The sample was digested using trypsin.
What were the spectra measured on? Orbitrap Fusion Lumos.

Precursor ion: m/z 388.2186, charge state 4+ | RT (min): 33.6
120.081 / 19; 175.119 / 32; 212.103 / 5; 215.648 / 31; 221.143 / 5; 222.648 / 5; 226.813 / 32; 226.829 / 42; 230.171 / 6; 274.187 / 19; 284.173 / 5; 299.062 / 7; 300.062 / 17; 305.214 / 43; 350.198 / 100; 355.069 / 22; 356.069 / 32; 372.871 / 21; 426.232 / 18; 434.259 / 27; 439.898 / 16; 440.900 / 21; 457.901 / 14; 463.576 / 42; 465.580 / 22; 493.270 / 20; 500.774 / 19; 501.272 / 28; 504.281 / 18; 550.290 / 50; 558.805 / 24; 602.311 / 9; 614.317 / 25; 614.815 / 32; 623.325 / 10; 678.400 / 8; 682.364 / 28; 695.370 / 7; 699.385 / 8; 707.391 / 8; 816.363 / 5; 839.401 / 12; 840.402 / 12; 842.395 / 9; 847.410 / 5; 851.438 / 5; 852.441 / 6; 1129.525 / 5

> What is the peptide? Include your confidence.
[+304.2071]-ENFRPGDRVR
Confidence: firm
Could also be: none

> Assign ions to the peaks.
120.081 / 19 F immonium; 175.119 / 32 y1; 212.103 / 5 unassigned; 215.648 / 31 y3++; 221.143 / 5 unassigned; 222.648 / 5 unassigned; 226.813 / 32 unassigned; 226.829 / 42 unassigned; 230.171 / 6 unassigned; 274.187 / 19 y2; 284.173 / 5 unassigned; 299.062 / 7 unassigned; 300.062 / 17 unassigned; 305.214 / 43 tag ion; 350.198 / 100 y6++; 355.069 / 22 unassigned; 356.069 / 32 unassigned; 372.871 / 21 y9+++; 426.232 / 18 unassigned; 434.259 / 27 b1; 439.898 / 16 unassigned; 440.900 / 21 unassigned; 457.901 / 14 unassigned; 463.576 / 42 unassigned; 465.580 / 22 unassigned; 493.270 / 20 y8-NH3++; 500.774 / 19 unassigned; 501.272 / 28 unassigned; 504.281 / 18 unassigned; 550.290 / 50 y9-NH3++; 558.805 / 24 y9++; 602.311 / 9 unassigned; 614.317 / 25 unassigned; 614.815 / 32 unassigned; 623.325 / 10 unassigned; 678.400 / 8 unassigned; 682.364 / 28 y6-NH3; 695.370 / 7 b3; 699.385 / 8 y6; 707.391 / 8 unassigned; 816.363 / 5 unassigned; 839.401 / 12 unassigned; 840.402 / 12 unassigned; 842.395 / 9 unassigned; 847.410 / 5 unassigned; 851.438 / 5 unassigned; 852.441 / 6 unassigned; 1129.525 / 5 unassigned

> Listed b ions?
b1 and b3.